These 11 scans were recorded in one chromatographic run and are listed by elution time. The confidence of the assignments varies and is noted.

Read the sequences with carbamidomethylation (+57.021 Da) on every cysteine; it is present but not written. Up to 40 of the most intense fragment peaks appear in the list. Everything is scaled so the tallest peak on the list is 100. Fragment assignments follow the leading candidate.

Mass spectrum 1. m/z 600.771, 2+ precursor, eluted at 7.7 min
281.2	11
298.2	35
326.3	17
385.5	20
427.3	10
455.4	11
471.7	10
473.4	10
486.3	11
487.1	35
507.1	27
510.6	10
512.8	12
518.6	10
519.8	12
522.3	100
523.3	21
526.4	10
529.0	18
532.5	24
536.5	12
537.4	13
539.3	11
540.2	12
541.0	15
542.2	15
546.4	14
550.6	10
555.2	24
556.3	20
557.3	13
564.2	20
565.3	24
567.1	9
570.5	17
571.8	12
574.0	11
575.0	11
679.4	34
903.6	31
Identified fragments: y3 at 385.5, y4 at 522.3, y7 at 903.6, y8++ at 532.5, b2 at 298.2, b4 at 564.2, b5 at 679.4, b4-H2O at 546.4, y4 isotope at 523.3
Match: HCHEDHPIR
ID confidence: probable
Backbone bonds with an ion: 5 of 8; Neutral mass: 1199.527 Da; Order not fixed by the main ion series: H3-E4, P7-R9

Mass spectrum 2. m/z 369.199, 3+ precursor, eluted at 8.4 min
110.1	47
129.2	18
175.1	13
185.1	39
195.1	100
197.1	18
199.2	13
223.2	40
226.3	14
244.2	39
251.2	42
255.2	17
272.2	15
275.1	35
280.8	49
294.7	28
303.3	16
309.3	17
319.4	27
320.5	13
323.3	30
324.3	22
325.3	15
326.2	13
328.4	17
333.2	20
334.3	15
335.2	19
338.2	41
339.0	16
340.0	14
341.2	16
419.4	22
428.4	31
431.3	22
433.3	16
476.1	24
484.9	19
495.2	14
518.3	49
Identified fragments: y1 at 175.1, y2 at 303.3, y3 at 431.3, y4 at 518.3, y5++ at 328.4, y7++ at 428.4, y8++ at 484.9, b2 at 251.2, b5++ at 294.7, b6++ at 338.2, a2 at 223.2, imm H at 110.1
Match: HLLSHSQQR
ID confidence: secure
Backbone bonds with an ion: 7 of 8; Neutral mass: 1104.575 Da; Order not fixed by the main ion series: L3-S4

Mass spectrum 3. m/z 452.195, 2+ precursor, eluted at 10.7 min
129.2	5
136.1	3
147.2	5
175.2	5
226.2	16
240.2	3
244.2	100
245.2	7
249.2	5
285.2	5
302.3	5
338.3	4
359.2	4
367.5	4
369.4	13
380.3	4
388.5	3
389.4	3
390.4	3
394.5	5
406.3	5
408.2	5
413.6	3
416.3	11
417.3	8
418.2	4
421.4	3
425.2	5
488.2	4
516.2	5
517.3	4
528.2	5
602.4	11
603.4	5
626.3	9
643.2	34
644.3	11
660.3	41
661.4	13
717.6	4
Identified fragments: y1 at 147.2, y2 at 244.2, y4 at 488.2, y5 at 602.4, b2 at 302.3, b3 at 416.3, b5 at 660.3, y1-H2O at 129.2, y2-H2O at 226.2, b4-NH3 at 528.2, b5-NH3 at 643.2, y5 isotope at 603.4, b5-NH3 isotope at 644.3, b5 isotope at 661.4
Match: WDNEDPK
ID confidence: secure
Backbone bonds with an ion: 4 of 6; Neutral mass: 902.375 Da; Order not fixed by the main ion series: W1-D2, E4-D5

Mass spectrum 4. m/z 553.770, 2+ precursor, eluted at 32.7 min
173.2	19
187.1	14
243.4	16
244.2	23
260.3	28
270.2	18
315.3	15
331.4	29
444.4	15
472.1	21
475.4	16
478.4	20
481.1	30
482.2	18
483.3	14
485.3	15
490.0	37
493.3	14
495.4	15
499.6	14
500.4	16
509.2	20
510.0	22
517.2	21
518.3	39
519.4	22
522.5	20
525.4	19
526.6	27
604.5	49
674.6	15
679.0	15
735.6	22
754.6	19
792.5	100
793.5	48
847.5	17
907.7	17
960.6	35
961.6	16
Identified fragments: y2 at 260.3, y3 at 331.4, y4 at 444.4, y5 at 604.5, y6 at 735.6, y7 at 792.5, y9++ at 490.0, y10++ at 518.3, b4 at 315.3, b9 at 847.5, b10 at 960.6, b6-H2O at 485.3, y7 isotope at 793.5, b10 isotope at 961.6
Match: AGGEGMCIAIK
ID confidence: secure
Backbone bonds with an ion: 9 of 10; Neutral mass: 1105.525 Da; Order not fixed by the main ion series: G3-E4

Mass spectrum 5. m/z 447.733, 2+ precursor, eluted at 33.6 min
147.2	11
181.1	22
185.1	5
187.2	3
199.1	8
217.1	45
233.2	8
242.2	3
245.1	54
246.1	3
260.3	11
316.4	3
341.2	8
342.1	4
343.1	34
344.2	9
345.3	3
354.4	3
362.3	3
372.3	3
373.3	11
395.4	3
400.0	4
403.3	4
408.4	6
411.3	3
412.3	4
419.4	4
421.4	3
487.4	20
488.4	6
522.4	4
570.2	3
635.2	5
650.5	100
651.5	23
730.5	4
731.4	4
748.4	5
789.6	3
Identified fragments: y1 at 147.2, y2 at 260.3, y3 at 373.3, y4 at 487.4, y5 at 650.5, b2 at 245.1, b4 at 522.4, b5 at 635.2, b6 at 748.4, y2-H2O at 242.2, b6-H2O at 730.5, b6-NH3 at 731.4, a2 at 217.1, y4 isotope at 488.4, y5 isotope at 651.5
Match: DEYNLLK
ID confidence: secure
Backbone bonds with an ion: 5 of 6; Neutral mass: 893.451 Da; Order not fixed by the main ion series: D1-E2

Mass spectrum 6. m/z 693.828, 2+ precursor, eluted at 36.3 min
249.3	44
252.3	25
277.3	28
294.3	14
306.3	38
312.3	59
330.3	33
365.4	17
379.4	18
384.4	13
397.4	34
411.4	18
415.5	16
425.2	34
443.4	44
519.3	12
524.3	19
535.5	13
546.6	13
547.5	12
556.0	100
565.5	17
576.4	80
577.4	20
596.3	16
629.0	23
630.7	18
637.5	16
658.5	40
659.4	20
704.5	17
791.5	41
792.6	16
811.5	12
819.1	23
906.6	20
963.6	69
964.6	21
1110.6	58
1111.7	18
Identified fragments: y2 at 306.3, y4 at 519.3, y5 at 576.4, y6 at 704.5, y7 at 791.5, y8 at 906.6, y9 at 963.6, y10 at 1110.6, y10++ at 556.0, y11++ at 637.5, b2 at 277.3, b5 at 596.3, b7 at 811.5, a2 at 249.3, y5 isotope at 577.4, y7 isotope at 792.6, y9 isotope at 964.6, y10 isotope at 1111.7
Match: LYFGDSQGNVMR
ID confidence: secure
Backbone bonds with an ion: 9 of 11; Neutral mass: 1385.641 Da; Order not fixed by the main ion series: N9-V10, M11-R12

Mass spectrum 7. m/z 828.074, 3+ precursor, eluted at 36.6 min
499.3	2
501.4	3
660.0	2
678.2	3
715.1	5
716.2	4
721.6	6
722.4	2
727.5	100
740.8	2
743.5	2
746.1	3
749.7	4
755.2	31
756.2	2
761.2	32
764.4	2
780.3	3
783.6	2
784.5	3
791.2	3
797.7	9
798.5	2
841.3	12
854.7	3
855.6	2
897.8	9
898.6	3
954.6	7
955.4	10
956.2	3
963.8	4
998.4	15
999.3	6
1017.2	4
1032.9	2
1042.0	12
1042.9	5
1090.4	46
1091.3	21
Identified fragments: y4 at 501.4, y8 at 963.8, y13++ at 797.7, y14++ at 841.3, y15++ at 897.8, y16++ at 954.6, y17++ at 998.4, y18++ at 1042.0, y19++ at 1090.4, y19+++ at 727.5
Match: SDTPSSNLSYQAHMHPVEILQK
ID confidence: probable
Backbone bonds with an ion: 9 of 21; Neutral mass: 2481.200 Da; Order not fixed by the main ion series: S1-T3, Y10-M14, H15-E18, I19-K22

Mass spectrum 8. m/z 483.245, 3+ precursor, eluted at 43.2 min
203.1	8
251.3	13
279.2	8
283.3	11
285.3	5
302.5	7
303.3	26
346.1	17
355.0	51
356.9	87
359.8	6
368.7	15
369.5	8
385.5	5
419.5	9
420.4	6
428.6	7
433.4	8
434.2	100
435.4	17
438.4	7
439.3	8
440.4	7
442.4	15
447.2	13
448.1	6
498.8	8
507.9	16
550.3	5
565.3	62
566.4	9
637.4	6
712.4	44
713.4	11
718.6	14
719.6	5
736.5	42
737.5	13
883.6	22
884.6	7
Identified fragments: y2 at 303.3, y3 at 434.2, y4 at 565.3, y4++ at 283.3, y5 at 712.4, y5++ at 356.9, b5 at 550.3, b7 at 736.5, b7++ at 368.7, b8 at 883.6, b8++ at 442.4, y2-H2O at 285.3, b7-H2O++ at 359.8, b8-H2O++ at 433.4, y4 isotope at 566.4, y5 isotope at 713.4, b7 isotope at 737.5, b8 isotope at 884.6
Match: AIHLDSVFMMQR
ID confidence: secure
Backbone bonds with an ion: 5 of 11; Neutral mass: 1446.713 Da; Order not fixed by the main ion series: A1-D5, S6-V7, Q11-R12

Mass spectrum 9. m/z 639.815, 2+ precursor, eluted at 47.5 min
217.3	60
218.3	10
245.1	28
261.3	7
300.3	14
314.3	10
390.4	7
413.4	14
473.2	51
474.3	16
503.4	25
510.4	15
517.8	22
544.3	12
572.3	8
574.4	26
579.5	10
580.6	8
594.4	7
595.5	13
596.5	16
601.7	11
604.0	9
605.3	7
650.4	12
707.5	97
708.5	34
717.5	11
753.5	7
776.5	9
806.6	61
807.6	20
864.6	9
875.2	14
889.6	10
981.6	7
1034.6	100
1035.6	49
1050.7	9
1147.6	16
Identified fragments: y3 at 390.4, y4 at 503.4, y6 at 717.5, y7 at 864.6, y8 at 1050.7, y9 at 1147.6, y9++ at 574.4, b6 at 776.5, b7 at 889.6, b4-H2O at 544.3
Match: MPWFVDINEK
ID confidence: probable
Backbone bonds with an ion: 6 of 9; Neutral mass: 1277.615 Da; Order not fixed by the main ion series: V5-D6, N8-K10

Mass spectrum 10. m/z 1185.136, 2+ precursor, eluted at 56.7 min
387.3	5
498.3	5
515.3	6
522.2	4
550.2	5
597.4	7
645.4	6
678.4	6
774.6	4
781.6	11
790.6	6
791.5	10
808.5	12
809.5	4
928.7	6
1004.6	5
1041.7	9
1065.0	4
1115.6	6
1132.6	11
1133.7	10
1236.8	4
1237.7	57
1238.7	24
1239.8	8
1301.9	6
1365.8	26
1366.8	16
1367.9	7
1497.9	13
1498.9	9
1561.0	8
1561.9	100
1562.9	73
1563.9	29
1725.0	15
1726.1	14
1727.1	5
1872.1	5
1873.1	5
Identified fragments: none
Match: no confident match
Neutral mass: 2368.257 Da

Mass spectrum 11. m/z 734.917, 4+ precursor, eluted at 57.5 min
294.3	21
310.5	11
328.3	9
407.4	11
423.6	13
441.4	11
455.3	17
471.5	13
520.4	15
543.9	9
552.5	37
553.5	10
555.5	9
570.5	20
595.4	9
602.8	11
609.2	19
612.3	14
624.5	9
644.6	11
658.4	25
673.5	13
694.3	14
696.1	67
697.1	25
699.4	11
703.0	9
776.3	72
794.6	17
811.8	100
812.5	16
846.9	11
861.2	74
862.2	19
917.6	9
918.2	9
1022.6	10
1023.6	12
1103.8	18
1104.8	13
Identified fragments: y12++ at 696.1, y13++ at 776.3, y14++ at 811.8, y15++ at 861.2, y16++ at 917.6, y16+++ at 612.3, y18++ at 1023.6, b7 at 794.6, b10 at 1103.8, b10++ at 552.5, b11++ at 609.2, b12++ at 658.4, b13++ at 694.3, b10 isotope at 1104.8
Match: LLDPNKLPLVIVACGSFSPITYLHLR
ID confidence: probable
Backbone bonds with an ion: 7 of 25; Neutral mass: 2935.639 Da; Order not fixed by the main ion series: L1-L7, L9-V10, G15-R26

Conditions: In terms of species, the sample is from Saccharomyces cerevisiae. The study screens for substrates of the yeast ubiquitin ligase Hrt3 (F-box subunit of the SCF complex) by combining SILAC quantitative proteomics with Hrt3 overexpression and knockout. Light- and heavy-labelled cultures are mixed, and ubiquitin conjugates or total lysates are separated by SDS-PAGE into gel slices for LC-MS/MS. Enzymatic digestion was performed using trypsin. Precursors were fragmented using CID; instrument: LTQ Orbitrap Velos. Fragment tolerance: 0.5 m/z.